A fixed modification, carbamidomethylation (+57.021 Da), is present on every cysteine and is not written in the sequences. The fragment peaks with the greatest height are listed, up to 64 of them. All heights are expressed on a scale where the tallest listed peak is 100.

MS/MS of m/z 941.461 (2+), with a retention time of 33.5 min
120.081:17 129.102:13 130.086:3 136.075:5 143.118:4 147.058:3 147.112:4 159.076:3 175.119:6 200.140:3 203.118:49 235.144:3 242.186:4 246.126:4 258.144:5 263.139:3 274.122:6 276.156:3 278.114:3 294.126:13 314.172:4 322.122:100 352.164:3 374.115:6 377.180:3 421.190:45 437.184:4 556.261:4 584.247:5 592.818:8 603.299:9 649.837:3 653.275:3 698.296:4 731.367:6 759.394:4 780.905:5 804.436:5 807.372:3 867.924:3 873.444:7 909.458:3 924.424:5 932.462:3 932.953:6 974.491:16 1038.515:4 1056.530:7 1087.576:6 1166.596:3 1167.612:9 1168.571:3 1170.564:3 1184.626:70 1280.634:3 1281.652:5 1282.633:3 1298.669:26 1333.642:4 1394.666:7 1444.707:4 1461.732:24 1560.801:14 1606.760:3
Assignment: (carb)-FMVYNPLTNRPTEEK (medium)
Peak identities:
y1: 147.112
y2: 276.156
y5: 603.299
y6: 759.394
y7: 873.444
y8: 974.491
y9: 1087.576
y10: 1184.626
y10(2+): 592.818
y11: 1298.669
y11(2+): 649.837
y12: 1461.732
y12(2+): 731.367
y13: 1560.801
y13(2+): 780.905
b2: 322.122
b3: 421.190
b4: 584.247
b5: 698.296
b13: 1606.760
y1-H2O: 129.102
y1-NH3: 130.086
y2-H2O: 258.144
y10-NH3: 1167.612
y11-NH3: 1281.652
y12-NH3: 1444.707
a2: 294.126
a4: 556.261
precursor-H2O(2+): 932.462
precursor-NH3(2+): 932.953
VY-CO internal: 235.144
VY internal: 263.139
YN internal: 278.114
VYN internal: 377.180
imm F: 120.081
imm Y: 136.075

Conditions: Taxonomy: Equus caballus. Experimental condition: material: embryo (conceptus). Peptides were produced with trypsin as the protease. The mass spectrometer used was Q Exactive HF, with HCD as the fragmentation method.